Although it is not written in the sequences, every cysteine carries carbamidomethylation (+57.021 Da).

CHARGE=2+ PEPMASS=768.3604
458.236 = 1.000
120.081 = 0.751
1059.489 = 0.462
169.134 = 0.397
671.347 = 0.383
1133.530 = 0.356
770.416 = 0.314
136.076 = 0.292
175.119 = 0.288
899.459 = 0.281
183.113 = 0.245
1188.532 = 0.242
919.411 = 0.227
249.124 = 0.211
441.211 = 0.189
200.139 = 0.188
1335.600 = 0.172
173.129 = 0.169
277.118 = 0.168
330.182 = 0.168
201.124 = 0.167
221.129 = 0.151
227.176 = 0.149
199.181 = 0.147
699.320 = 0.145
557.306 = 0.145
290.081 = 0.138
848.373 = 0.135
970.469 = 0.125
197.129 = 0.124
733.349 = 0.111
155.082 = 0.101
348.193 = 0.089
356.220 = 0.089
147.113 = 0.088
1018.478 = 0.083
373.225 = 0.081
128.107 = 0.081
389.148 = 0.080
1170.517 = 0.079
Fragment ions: y4 (458.236) | immonium F (120.081) | y9 (1059.489) | VP-CO internal (169.134) | y6 (671.347) | y7 (770.416) | y1 (175.119) | y8 (899.459) | b2-H2O (183.113) | y10 (1188.532) | TF internal (249.124) | y4-NH3 (441.211) | y11 (1335.600) | a2 (173.129) | FE internal (277.118) | b3-H2O (330.182) | b2 (201.124) | TF-CO internal (221.129) | y5 (557.306) | EC internal (290.081) | VP internal (197.129) | PG internal (155.082) | b3 (348.193) | CEV internal (389.148) | y10-H2O (1170.517)
ID: VTFECEVNVPGER - 0.99
Theoretical neutral mass: 1534.7086 Da
Precursor mass error: -1.5 ppm
Share of listed intensity explained: 74%
Backbone bonds with an ion: 9 of 12
Measured neutral mass: 1534.706 Da
Order taken from the database: V1-T2, P10-E12

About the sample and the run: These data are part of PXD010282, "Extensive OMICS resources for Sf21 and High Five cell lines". Species in the dataset: Spodoptera frugiperda and Trichoplusia ni. Conditions of this sample: strain: Sf21; material: cells; extract: tryptic peptides, high pH reversed-phase prefractionated; method: MaxQuant Andromeda peak list, HCD FTMS. The proteins had been digested by trypsin. Multiply charged fragments may be listed at their singly charged m/z, since the data were charge-deconvoluted.